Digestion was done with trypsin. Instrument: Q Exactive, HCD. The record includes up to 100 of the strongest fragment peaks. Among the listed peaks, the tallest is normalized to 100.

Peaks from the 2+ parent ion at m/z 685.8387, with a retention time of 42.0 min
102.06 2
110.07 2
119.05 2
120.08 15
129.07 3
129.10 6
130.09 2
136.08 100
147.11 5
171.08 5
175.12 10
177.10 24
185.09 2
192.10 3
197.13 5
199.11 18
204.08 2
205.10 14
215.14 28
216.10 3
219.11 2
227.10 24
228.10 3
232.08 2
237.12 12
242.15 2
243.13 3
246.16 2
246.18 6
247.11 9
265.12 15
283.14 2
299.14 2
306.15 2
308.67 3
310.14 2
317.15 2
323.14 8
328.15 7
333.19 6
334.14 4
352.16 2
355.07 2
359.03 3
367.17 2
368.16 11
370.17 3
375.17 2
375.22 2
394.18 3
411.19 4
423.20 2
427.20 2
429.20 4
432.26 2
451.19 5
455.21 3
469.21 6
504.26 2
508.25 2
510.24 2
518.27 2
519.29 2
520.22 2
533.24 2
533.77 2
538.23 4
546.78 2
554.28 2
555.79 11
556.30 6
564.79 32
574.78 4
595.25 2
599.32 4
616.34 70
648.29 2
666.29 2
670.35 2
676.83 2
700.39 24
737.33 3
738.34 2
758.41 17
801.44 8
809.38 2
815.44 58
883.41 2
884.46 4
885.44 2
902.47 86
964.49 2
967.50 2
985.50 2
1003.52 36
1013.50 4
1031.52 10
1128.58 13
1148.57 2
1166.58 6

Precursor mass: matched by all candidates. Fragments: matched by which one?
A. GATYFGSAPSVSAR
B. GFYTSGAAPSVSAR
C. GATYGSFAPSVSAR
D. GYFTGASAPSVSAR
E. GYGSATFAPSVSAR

It is B, GFYTSGAAPSVSAR. How many b and y ions does each candidate match? 7 for A, 14 for B, 7 for C, 10 for D and 6 for E.

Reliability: very strong
Fragment ions:
136.08	Y immonium
902.47	y10+
616.34	y6+
815.44	y9+
1003.52	y11+
177.10	a2+
758.41	y8+
265.12	int(YT)
120.08	F immonium
205.10	b2+
237.12	int(YT-CO)
368.16	b3+
175.12	y1+
247.11	int(YT-H2O)
333.19	y3+
1166.58	y12+
469.21	b4+
451.19	b4-H2O+
538.23	b5-H2O+
884.46	y10-H2O+
599.32	y6-NH3+
574.78	y12-H2O++
216.10	int(SGA)
129.07	int(GA)
737.33	b8-H2O+
666.29	b7-H2O+
985.50	y11-H2O+
246.16	y2+
185.09	int(PS)
519.29	y5+
885.44	y10-NH3+
676.83	precursor-H2O++
595.25	b6-H2O+
317.15	int(TSGA)
670.35	y7-NH3+
432.26	y4+
1148.57	y12-H2O+
Probably mixed in: EIPETTPVEEVK (2+, m/z 685.86): y1+ 147.11, b2+ 243.13, y2+ 246.18, y3+ 375.22, y4+ 504.26, y6+ 700.39, y7+ 801.44, y9+ 1031.52, y10+ 1128.58